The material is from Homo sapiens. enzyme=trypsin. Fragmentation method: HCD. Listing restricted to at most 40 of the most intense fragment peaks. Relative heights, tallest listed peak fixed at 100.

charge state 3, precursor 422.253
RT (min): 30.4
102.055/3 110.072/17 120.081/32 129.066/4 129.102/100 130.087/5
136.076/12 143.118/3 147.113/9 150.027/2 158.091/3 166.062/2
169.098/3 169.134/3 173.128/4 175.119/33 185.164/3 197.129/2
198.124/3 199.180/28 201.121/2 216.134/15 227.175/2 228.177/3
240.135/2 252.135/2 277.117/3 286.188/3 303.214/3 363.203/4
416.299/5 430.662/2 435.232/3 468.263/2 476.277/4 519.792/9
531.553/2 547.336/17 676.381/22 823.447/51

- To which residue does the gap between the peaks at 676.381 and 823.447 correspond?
  The spacing of 147.066 matches phenylalanine (F), whose residue mass is 147.068.

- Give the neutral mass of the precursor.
  The calculation (m/z − 1.00728) × 3 returns 1263.737 Da.

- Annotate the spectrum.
  102.055	imm(E)
120.081	imm(F)
158.091	y1-17
173.128	internal-LS-28
175.119	y1
198.124	internal-SK-18
199.180	a2
201.121	internal-LS
216.134	internal-SK
227.175	b2
277.117	internal-FE
286.188	y2-17
303.214	y2
363.203	internal-SKF
416.299	y3
476.277	y7^2
519.792	y8^2
547.336	y4
676.381	y5
823.447	y6

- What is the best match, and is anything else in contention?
  * LLSKFEMIKR [confident, 99%]

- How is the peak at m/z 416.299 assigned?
  Identity of m/z 416.299: y3 - the last 3 residues (IKR), charge 1+.